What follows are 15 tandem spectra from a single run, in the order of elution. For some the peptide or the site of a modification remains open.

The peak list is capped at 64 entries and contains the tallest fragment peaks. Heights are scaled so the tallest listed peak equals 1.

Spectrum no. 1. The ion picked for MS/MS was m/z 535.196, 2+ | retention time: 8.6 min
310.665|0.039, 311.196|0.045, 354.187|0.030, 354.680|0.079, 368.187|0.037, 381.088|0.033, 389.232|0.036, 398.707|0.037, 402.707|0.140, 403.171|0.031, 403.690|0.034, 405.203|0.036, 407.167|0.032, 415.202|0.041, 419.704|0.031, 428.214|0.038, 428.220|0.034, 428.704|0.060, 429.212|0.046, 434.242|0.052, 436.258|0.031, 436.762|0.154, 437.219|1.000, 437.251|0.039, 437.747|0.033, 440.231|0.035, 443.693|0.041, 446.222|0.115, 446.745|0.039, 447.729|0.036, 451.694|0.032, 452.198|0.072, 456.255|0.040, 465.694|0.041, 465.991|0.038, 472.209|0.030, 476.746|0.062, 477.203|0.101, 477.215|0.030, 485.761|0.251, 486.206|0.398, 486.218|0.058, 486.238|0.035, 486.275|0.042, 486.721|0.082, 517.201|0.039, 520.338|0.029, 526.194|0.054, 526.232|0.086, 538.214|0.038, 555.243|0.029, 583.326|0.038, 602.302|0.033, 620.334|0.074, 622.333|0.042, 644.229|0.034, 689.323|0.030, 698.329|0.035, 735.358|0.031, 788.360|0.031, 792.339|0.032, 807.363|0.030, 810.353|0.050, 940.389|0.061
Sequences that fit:
1) S(+79.97)PSYGRS(+79.97)R	0.95
Molecular formula: C37H62N14O19P2 | Intensity explained: 19% | Protein: Serine/arginine-rich splicing factor 1 (SRSF1, Q07955) | Residues the ladder does not order: S3-Y4, G5-R8
Peak assignments: 555.243: y4; 403.171: y6^2; 451.694: y7^2; 538.214: y4-NH3; 620.334: y5-H3PO4; 310.665: y5-H3PO4^2; 354.187: y6-H3PO4^2; 402.707: y7-H3PO4^2; 486.206: precursor-H3PO4^2; 526.194: precursor-H2O^2

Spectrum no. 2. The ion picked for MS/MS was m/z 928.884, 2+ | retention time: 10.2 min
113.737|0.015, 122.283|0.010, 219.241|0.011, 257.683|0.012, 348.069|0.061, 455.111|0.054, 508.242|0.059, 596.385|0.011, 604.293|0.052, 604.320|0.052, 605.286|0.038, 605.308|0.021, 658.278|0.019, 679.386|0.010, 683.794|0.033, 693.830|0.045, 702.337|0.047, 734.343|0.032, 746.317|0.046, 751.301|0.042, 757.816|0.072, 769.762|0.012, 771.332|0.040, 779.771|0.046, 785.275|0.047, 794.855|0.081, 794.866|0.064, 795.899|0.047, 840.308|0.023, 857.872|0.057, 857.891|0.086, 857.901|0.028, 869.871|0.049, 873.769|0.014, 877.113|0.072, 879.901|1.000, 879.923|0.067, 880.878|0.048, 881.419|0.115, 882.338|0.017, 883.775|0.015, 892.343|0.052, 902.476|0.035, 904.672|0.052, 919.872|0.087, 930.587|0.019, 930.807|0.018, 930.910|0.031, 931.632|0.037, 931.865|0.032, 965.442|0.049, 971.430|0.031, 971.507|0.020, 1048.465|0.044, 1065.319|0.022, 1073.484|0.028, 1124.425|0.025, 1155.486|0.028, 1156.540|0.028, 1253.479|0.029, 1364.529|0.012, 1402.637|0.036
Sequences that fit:
1) TS(+79.97)GETTQTHTEPTGDSK	0.45
2) T(+79.97)SGETTQTHTEPTGDSK	0.45
Protein: Proliferation marker protein Ki-67 (MKI67, P46013)
Peak assignments (best match): 604.293: y6; 971.430: y9; 1402.637: y13; 794.855: y15^2; 455.111: b4; 785.275: b7; 1124.425: b10; 1253.479: b11; 1155.486: b11-H3PO4; 879.901: precursor-H3PO4^2; 919.872: precursor-H2O^2

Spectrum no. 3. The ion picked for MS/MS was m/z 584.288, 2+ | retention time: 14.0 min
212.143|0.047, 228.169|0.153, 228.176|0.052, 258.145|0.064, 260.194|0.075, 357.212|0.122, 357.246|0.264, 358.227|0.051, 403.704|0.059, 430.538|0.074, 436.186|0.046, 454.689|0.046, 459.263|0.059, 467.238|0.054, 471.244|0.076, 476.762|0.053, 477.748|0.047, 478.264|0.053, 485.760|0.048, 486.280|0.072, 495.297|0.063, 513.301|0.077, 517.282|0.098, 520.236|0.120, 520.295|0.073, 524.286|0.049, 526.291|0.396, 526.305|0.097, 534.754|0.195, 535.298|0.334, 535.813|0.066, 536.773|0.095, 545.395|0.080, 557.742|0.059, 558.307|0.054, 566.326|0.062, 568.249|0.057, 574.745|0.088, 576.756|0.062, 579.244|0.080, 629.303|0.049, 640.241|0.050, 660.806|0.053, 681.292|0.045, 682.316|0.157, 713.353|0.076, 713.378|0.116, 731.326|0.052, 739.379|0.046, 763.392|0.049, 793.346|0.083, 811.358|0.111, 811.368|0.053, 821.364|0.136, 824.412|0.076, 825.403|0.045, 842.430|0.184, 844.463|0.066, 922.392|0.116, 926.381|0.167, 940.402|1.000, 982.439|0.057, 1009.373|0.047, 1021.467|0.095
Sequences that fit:
1) VKEEASS(+79.97)PLK	0.85
2) VKEEAS(+79.97)SPLK	0.15
Molecular formula: C47H83N12O20P | Intensity explained: 50% | Protein: Arginine-glutamic acid dipeptide repeats protein (RERE, Q9P2R6) | Residues the ladder does not order: A5-S7
Peak assignments (best match): 260.194: y2; 357.246: y3; 682.316: y6; 811.358: y7; 940.402: y8; 534.754: y9^2; 228.169: b2; 357.212: b3; 454.689: b8^2; 1021.467: b9; 513.301: y5-H3PO4; 713.378: y7-H3PO4; 793.346: y7-H2O; 842.430: y8-H3PO4; 922.392: y8-H2O; 485.760: y9-H3PO4^2; 713.353: b7-H3PO4; 535.298: precursor-H3PO4^2; 258.145: internal-KE

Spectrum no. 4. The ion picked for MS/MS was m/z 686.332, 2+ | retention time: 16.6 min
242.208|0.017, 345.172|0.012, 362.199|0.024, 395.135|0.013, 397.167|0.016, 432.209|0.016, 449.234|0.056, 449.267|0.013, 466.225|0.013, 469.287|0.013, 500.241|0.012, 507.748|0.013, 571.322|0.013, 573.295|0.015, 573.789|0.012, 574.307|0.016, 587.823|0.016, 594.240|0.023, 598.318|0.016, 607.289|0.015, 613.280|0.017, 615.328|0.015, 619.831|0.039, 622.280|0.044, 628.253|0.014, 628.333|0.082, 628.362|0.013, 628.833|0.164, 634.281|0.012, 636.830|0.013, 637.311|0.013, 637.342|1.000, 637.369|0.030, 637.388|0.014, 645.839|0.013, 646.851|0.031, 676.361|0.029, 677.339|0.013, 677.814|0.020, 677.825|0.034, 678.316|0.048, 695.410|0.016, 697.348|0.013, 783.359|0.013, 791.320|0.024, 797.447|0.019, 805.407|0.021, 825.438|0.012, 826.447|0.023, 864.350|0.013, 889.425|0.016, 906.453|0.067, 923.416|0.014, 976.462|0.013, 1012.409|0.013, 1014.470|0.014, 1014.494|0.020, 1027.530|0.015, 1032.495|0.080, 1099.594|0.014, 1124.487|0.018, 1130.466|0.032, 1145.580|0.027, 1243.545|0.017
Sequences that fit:
1) KIGS(+79.97)TENISNTK	0.98
Molecular formula: C53H95N16O24P | Intensity explained: 62% | Protein: E3 ubiquitin-protein ligase RBBP6 (RBBP6, Q7Z6E9) | Residues the ladder does not order: G3-S4, N7-I8
Peak assignments: 362.199: y3; 449.234: y4; 676.361: y6; 805.407: y7; 906.453: y8; 1130.466: y10; 1243.545: y11; 622.280: y11^2; 923.416: b8; 1124.487: b10; 613.280: b11^2; 345.172: y3-NH3; 432.209: y4-NH3; 889.425: y8-NH3; 1032.495: y10-H3PO4; 1145.580: y11-H3PO4; 573.295: y11-H3PO4^2; 598.318: b6-H3PO4; 397.167: b7-NH3^2; 825.438: b8-H3PO4; 637.342: precursor-H3PO4^2; 677.814: precursor-NH3^2

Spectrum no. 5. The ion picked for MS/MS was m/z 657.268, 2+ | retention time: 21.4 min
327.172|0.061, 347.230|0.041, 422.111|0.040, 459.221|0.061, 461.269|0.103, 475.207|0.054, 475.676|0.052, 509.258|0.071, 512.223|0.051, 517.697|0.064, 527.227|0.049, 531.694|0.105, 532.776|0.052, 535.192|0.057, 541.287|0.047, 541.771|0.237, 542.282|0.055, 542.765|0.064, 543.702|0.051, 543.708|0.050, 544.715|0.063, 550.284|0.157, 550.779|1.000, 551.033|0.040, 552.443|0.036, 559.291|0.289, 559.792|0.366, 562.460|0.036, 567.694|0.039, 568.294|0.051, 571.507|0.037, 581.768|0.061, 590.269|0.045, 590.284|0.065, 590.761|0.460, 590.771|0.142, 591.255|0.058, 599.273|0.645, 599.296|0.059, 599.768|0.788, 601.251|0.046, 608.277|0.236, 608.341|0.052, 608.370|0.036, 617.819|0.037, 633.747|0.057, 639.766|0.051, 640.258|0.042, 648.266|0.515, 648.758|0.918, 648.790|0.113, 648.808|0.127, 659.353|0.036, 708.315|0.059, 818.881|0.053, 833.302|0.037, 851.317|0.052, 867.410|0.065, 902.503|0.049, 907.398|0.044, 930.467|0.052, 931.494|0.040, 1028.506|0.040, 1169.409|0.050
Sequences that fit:
1) QSS(+79.97)S(+79.97)RFNLSK	0.60
2) QS(+79.97)S(+79.97)SRFNLSK	0.15
3) QS(+79.97)SS(+79.97)RFNLSK	0.15
Protein: Serine/threonine-protein phosphatase 2A 56 kDa regulatory subunit delta isoform (PPP2R5D, Q14738)
Peak assignments (best match): 347.230: y3; 461.269: y4; 608.341: y5; 531.694: b8-H2O^2; 608.277: precursor-H3PO4^2; 648.266: precursor-H2O^2; 648.758: precursor-NH3^2

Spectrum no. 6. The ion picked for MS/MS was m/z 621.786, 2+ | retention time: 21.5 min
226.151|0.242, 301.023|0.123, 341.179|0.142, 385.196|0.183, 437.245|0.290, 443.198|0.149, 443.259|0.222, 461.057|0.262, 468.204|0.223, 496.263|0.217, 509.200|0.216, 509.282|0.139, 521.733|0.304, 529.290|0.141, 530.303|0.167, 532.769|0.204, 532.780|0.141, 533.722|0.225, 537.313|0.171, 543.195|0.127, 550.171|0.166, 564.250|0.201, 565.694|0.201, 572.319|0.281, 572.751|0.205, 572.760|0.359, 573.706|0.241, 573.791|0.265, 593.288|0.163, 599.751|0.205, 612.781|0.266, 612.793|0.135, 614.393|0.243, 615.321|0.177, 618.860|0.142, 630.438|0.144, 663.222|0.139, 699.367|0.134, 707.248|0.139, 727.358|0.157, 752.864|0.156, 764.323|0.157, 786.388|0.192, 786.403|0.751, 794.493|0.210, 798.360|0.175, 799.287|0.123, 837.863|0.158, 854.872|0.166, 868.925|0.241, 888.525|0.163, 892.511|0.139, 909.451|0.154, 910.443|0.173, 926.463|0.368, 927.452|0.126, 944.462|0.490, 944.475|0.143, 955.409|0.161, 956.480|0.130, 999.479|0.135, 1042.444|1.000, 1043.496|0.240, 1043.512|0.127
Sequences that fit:
1) TVSASS(+79.97)TGDLPK	0.70
2) TVSAS(+79.97)STGDLPK	0.10
3) TVSASST(+79.97)GDLPK	0.10
Protein: SRSF protein kinase 2 (SRPK2, P78362)
Peak assignments (best match): 529.290: y5; 955.409: y9; 1042.444: y10; 521.733: y10^2; 699.367: y7-H3PO4; 786.403: y8-H3PO4; 944.462: y10-H3PO4; 341.179: b4-H2O; 612.781: precursor-H2O^2

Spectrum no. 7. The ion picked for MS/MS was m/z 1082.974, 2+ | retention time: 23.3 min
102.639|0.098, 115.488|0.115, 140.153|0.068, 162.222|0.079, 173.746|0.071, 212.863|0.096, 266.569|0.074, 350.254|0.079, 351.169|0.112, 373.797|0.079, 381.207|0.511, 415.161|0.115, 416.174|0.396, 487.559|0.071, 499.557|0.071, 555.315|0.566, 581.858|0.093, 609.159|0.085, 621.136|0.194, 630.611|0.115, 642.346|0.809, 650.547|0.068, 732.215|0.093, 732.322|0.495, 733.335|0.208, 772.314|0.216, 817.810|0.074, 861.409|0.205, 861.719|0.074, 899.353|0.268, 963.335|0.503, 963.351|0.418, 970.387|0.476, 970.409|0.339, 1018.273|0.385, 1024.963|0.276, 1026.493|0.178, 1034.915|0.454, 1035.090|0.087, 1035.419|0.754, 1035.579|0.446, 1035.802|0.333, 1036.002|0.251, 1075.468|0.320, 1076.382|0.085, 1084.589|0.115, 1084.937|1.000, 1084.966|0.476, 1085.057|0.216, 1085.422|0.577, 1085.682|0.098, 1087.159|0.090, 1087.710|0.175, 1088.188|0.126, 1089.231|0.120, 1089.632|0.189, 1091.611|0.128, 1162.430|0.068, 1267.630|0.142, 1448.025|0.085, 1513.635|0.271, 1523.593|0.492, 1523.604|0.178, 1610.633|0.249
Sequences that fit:
1) LIAGAESPQPASGSS(+79.97)PSEEDR	0.40
2) LIAGAESPQPASGS(+79.97)SPSEEDR	0.10
3) LIAGAESPQPAS(+79.97)GSSPSEEDR	0.05
4) another sequence or form	0.45
Peak assignments (best match): 732.322: y6; 1523.604: y14; 1610.633: y15; 555.315: b6; 642.346: b7

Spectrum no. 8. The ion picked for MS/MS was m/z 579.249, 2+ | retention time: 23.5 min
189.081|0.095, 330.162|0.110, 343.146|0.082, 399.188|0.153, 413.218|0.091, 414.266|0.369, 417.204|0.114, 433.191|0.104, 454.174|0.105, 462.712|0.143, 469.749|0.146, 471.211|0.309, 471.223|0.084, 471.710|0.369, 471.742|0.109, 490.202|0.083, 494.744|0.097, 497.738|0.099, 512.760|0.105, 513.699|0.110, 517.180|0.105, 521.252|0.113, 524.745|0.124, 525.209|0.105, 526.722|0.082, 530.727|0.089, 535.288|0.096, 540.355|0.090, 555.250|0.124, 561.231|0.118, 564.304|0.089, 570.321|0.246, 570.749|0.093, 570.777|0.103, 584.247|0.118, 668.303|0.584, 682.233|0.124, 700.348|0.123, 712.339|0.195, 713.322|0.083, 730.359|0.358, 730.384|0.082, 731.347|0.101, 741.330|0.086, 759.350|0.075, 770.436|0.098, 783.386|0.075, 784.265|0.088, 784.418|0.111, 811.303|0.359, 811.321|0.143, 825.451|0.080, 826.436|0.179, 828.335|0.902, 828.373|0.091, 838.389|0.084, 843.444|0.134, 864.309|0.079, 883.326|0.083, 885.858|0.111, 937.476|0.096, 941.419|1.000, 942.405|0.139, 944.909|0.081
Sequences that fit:
1) SELC(+57.02)SS(+79.97)PLGK	0.80
2) SELC(+57.02)S(+79.97)SPLGK	0.10
Protein: Little elongation complex subunit 1 (ICE1, Q9Y2F5)
Peak assignments (best match): 414.266: y4; 668.303: y6; 828.335: y7; 941.419: y8; 471.211: y8^2; 330.162: b3; 490.202: b4; 570.321: y6-H3PO4; 730.359: y7-H3PO4; 811.303: y7-NH3; 843.444: y8-H3PO4; 526.722: y9-H2O^2; 471.710: y8^2 M+1

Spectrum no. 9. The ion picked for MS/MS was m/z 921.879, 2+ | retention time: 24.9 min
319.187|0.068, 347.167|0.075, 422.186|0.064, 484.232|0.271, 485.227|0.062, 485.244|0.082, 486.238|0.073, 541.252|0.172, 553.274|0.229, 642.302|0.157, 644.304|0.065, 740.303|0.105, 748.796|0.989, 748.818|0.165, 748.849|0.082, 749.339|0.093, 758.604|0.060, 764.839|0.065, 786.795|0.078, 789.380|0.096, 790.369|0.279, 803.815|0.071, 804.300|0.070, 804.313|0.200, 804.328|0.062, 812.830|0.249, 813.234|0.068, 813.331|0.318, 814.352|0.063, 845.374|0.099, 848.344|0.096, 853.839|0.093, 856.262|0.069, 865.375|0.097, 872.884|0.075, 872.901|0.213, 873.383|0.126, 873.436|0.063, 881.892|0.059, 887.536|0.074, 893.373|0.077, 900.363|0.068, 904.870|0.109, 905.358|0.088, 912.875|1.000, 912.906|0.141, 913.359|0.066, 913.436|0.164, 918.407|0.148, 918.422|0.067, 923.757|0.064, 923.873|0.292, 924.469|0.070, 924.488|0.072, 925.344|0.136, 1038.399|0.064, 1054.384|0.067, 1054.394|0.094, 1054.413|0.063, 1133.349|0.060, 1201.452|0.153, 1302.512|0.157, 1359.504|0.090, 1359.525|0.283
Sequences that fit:
1) FAQHGTFEY(+79.97)EYSQR	0.95
2) FAQHGTFEYEY(+79.97)SQR	0.05
Molecular formula: C80H108N21O28P | Intensity explained: 57% | Protein: Splicing factor, proline- and glutamine-rich (SFPQ, P23246) | Residues the ladder does not order: Y9-E10, Y11-R14
Peak assignments (best match): 553.274: y4; 925.344: y6; 1054.384: y7; 1201.452: y8; 1302.512: y9; 1359.525: y10; 748.796: y11^2; 812.830: y12^2; 848.344: y13^2; 347.167: b3; 484.232: b4; 541.252: b5; 642.302: b6; 789.380: b7; 918.407: b8; 803.815: y12-H2O^2; 804.313: y12-NH3^2; 872.884: precursor-H3PO4^2; 912.875: precursor-H2O^2; 913.359: precursor-NH3^2; 813.331: y12^2 M+1; 873.383: precursor-H3PO4^2 M+1

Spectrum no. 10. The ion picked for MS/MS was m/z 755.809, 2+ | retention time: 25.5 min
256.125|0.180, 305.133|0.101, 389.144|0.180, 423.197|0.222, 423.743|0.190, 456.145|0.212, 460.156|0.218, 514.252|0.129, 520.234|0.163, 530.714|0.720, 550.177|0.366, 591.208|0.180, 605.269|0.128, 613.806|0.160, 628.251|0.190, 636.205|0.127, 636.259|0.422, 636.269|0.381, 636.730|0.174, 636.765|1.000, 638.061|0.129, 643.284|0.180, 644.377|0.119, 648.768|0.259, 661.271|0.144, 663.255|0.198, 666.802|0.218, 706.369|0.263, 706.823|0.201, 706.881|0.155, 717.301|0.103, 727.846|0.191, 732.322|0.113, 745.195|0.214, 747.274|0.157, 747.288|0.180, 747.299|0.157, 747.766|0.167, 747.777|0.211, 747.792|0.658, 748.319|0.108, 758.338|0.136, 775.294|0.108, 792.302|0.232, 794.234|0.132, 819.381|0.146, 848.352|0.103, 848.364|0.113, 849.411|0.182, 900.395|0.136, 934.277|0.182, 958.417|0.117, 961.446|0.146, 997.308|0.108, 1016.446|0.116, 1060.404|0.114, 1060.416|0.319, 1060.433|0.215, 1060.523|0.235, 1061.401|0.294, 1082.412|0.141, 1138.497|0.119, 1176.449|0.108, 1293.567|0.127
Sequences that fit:
1) (-17.03)-QQPNPGNELC(+57.02)Y(+79.97)K	0.99
Molecular formula: C61H92N17O24PS | Intensity explained: 23% | Protein: Tubulin--tyrosine ligase-like protein 12 (TTLL12, Q14166) | Residues the ladder does not order: Q1-Q2, P3-N4, P5-G6, C10-K12
Peak assignments: 550.177: y3; 663.255: y4; 792.302: y5; 1060.416: y8; 530.714: y8^2; 636.259: y10^2; 605.269: b6; 848.352: b8; 961.446: b9; 706.823: precursor-H3PO4^2; 747.288: precursor-NH3^2

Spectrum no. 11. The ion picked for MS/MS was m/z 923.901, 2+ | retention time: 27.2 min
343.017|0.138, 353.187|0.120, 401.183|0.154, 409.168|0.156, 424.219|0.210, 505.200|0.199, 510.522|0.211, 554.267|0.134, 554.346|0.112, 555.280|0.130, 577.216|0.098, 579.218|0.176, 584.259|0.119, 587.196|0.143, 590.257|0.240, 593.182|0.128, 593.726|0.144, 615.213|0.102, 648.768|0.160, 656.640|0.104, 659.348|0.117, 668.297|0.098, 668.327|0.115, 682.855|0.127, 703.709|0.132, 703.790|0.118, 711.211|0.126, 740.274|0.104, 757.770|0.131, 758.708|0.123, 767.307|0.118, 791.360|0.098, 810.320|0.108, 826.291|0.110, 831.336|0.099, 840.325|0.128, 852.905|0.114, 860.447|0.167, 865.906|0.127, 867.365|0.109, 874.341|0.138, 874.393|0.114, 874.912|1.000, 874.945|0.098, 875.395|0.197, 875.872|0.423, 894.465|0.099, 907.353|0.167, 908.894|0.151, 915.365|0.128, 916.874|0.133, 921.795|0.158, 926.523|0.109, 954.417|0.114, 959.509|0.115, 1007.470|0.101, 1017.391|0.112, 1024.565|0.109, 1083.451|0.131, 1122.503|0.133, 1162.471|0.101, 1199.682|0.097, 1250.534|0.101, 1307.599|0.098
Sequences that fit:
1) (-17.03)-QQIAEDPELTHS(+79.97)SSNK	0.30
2) (-17.03)-QQIAEDPELTHSS(+79.97)SNK	0.30
3) (-17.03)-QQIAEDPELTHSSS(+79.97)NK	0.20
4) (-17.03)-QQIAEDPELT(+79.97)HSSSNK	0.10
Protein: Ras-related protein Rab-23 (RAB23, Q9ULC3)
Peak assignments (best match): 840.325: y7; 590.257: y10^2; 353.187: b3; 424.219: b4; 668.297: b6; 1007.470: b9; 1162.471: y10-NH3; 874.912: precursor-H3PO4^2

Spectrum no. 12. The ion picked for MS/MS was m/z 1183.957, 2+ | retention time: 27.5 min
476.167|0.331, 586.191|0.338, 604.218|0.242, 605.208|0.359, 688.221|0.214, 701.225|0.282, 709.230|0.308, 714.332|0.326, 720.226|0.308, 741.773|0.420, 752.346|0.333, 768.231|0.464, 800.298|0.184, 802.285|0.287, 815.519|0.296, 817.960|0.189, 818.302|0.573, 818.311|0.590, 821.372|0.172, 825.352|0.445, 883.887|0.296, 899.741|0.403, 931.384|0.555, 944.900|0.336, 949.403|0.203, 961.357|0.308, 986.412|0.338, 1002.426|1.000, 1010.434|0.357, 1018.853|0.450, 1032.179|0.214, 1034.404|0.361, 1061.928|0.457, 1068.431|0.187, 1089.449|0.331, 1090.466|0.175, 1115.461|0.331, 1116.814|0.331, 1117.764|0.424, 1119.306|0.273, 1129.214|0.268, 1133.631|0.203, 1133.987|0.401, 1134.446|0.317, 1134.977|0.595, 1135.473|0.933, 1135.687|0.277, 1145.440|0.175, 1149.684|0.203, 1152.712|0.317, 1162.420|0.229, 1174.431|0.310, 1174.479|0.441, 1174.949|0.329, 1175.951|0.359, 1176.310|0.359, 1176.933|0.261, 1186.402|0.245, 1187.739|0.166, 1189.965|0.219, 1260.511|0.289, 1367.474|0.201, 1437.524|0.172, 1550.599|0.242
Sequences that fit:
1) DEETEDVLASNGYES(+79.97)DEQEK	0.45
2) DEETEDVLASNGY(+79.97)ESDEQEK	0.45
Protein: Syndetin (VPS50, Q96JG6)
Peak assignments (best match): 1061.928: y18^2; 604.218: b5; 818.302: b7; 931.384: b8; 1002.426: b9; 1089.449: b10; 1260.511: b12; 586.191: b5-H2O; 701.225: b6-H2O; 800.298: b7-H2O; 1134.977: precursor-H3PO4^2; 1174.949: precursor-H2O^2; 1135.473: precursor-H3PO4^2 M+1

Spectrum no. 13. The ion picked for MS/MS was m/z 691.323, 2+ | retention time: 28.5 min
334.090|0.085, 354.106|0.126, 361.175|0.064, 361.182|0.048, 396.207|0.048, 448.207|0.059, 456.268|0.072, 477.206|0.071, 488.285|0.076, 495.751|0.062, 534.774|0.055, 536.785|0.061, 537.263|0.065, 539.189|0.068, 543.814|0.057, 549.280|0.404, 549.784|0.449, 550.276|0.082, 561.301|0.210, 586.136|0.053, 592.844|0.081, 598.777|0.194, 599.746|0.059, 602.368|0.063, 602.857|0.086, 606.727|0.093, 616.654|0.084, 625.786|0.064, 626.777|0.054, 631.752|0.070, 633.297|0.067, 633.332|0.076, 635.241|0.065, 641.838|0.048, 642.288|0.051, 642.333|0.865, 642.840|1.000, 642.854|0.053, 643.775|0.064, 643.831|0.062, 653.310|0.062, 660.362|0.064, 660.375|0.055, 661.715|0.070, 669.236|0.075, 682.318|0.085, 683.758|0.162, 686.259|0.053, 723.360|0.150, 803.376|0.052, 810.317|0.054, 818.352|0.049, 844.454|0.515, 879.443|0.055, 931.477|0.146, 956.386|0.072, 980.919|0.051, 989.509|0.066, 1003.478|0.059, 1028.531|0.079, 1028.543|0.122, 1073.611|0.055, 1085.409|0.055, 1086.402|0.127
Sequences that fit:
1) SVS(+79.97)PSPSVLSEGR	0.95
Molecular formula: C54H93N16O24P | Intensity explained: 56% | Protein: Calcium-dependent secretion activator 2 (CADPS2, Q86UW7) | Residues the ladder does not order: S1-S3, E11-R13
Peak assignments: 361.182: y3; 448.207: y4; 561.301: y5; 660.362: y6; 844.454: y8; 931.477: y9; 1028.531: y10; 354.106: b3; 635.241: b6; 549.280: y11-H3PO4^2; 537.263: b6-H3PO4; 723.360: b8-H3PO4; 642.333: precursor-H3PO4^2; 682.318: precursor-H2O^2; 549.784: y11-H3PO4^2 M+1; 642.840: precursor-H3PO4^2 M+1

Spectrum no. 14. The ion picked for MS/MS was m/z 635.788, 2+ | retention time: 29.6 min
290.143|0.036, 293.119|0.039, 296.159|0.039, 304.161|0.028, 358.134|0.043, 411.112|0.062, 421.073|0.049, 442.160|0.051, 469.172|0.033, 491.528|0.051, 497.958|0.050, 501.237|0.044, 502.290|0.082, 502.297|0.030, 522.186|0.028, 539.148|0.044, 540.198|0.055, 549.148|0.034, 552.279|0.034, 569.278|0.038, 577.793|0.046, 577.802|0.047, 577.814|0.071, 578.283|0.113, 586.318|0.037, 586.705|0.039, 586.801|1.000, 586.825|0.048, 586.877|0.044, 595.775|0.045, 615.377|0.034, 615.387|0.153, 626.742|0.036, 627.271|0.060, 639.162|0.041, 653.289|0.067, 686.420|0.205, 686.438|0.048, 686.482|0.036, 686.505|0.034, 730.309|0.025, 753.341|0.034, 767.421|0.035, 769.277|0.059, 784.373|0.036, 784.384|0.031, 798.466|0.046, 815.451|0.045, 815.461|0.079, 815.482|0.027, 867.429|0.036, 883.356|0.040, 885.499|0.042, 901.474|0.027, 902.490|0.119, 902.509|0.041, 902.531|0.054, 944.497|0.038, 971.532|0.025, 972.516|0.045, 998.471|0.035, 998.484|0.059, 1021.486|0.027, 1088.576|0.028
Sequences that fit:
1) S(+79.97)NSSEALLVDR	0.75
2) SNS(+79.97)SEALLVDR	0.25
Protein: Coiled-coil domain-containing protein 120 (CCDC120, Q96HB5)
Peak assignments (best match): 290.143: y2; 502.297: y4; 615.387: y5; 686.420: y6; 815.461: y7; 902.490: y8; 552.279: y10^2; 769.277: b7; 358.134: b4-H3PO4; 639.162: b6-NH3; 784.384: b8-H3PO4; 998.484: b10-H3PO4; 586.801: precursor-H3PO4^2; 627.271: precursor-NH3^2

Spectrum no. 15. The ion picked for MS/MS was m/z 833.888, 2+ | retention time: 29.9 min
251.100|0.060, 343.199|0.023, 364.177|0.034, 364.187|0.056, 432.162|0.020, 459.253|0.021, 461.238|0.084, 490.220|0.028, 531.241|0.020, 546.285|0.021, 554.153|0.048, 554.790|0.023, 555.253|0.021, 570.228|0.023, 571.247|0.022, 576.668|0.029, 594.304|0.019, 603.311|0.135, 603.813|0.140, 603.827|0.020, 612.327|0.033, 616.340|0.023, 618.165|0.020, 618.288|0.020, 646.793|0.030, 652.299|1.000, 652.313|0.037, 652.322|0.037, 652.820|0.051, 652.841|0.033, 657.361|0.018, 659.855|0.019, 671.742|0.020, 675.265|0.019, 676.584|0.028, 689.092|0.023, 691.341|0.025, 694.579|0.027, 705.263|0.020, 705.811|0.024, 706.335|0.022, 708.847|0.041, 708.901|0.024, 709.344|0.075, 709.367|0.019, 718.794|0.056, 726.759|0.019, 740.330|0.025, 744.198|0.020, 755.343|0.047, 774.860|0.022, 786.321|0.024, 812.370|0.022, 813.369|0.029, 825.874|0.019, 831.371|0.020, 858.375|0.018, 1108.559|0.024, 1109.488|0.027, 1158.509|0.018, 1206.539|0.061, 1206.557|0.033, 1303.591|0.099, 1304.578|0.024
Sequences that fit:
1) SYLPPPEQPSS(+79.97)GSLK	0.45
2) SYLPPPEQPSSGS(+79.97)LK	0.40
3) another sequence or form	0.15
Protein: RNA-binding protein 26 (RBM26, Q5T8P6)
Peak assignments (best match): 571.247: y5; 755.343: y7; 1109.488: y10; 555.253: y10^2; 1206.539: y11; 1303.591: y12; 652.299: y12^2; 708.847: y13^2; 251.100: b2; 364.187: b3; 461.238: b4; 657.361: y7-H3PO4; 1108.559: y11-H3PO4; 554.790: y11-H3PO4^2; 603.311: y12-H3PO4^2; 659.855: y13-H3PO4^2; 603.813: y12-H3PO4^2 M+1

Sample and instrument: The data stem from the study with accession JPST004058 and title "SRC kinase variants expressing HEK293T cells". The sample under study is from Homo sapiens. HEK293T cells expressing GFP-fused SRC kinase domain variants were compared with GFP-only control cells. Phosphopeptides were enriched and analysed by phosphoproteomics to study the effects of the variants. Recorded for this sample: strain: HEK293T; material: cell lysate; extract: TiO2 phosphopeptide enrichment. Enzymatic digestion was performed using trypsin.